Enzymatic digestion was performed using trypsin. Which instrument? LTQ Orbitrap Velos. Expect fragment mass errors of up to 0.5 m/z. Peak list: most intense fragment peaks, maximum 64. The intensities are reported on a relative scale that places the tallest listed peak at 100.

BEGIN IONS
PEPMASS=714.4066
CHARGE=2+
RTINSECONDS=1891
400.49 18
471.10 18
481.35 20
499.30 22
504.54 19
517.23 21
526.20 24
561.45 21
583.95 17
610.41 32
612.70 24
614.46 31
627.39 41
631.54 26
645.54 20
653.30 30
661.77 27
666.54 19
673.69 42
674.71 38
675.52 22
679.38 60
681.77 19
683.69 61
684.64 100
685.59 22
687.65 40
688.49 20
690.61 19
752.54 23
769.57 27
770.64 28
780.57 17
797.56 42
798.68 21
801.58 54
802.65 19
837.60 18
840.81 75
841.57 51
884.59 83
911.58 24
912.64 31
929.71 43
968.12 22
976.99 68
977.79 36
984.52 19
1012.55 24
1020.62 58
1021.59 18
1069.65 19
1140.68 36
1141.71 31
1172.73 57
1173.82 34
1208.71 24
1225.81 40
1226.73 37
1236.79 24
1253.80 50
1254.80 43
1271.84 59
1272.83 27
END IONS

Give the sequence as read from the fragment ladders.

Converting the precursor at m/z 714.4066 (2+) to neutral mass gives 1426.799 Da.

Take water plus a proton (19.018) as the start and read the y series from the C-terminus:
y? 631.54: +612.52 = an unread stretch
y? 801.58: +170.04 = maybe A + V, or G + L/I; order not shown
y? 929.71: +128.13 = K/Q
y? 1172.73: +243.02 = maybe D + K/Q, or E + N, or G + W, or R + S; order not shown
y? 1271.84: +99.11 = V
MH+ - last y ion: 155.97 = R

b series (read from the N-terminus; start 1.007, a proton):
b? 499.30: +498.29 = an unread stretch
b? 627.39: +128.09 = K/Q
b? 797.56: +170.17 = maybe A + V, or G + L/I; order not shown
b? 911.58: +114.02 = maybe N, or G + G
b? 1012.55: +100.97 = T
b? 1069.65: +57.10 = G
b? 1140.68: +71.03 = A
b? 1253.80: +113.12 = L/I
The whole peptide (MH+ - H2O) lies 156.00 above the last b ion, matching R

Combined: RV{243.02}(K/Q){170.17}{114.02}TGALR. These steps give only the mass of each gap. Read L as L or I.

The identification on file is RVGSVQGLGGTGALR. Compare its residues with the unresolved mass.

GSV accounts for the 243.02 gap (calc. 243.122).
GL accounts for the 170.17 gap (calc. 170.106).
GG accounts for the 114.02 gap (calc. 114.043).
Its calculated mass is 1426.800 Da, and the precursor gives 1426.799.

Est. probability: 0.99
What each peak is:
481.35: b5-H2O
499.30: b5
610.41: b6-NH3
627.39: b6
631.54: y7
666.54: b7-H2O
769.57: a8
780.57: b8-NH3
797.56: b8
798.68: b8 isotope
801.58: y9
802.65: y9 isotope
837.60: b9-NH3
911.58: b10
929.71: y10
1012.55: b11
1069.65: b12
1140.68: b13
1141.71: b13 isotope
1172.73: y13
1173.82: y13 isotope
1236.79: b14-NH3
1253.80: b14
1254.80: b14 isotope
1271.84: y14
1272.83: y14 isotope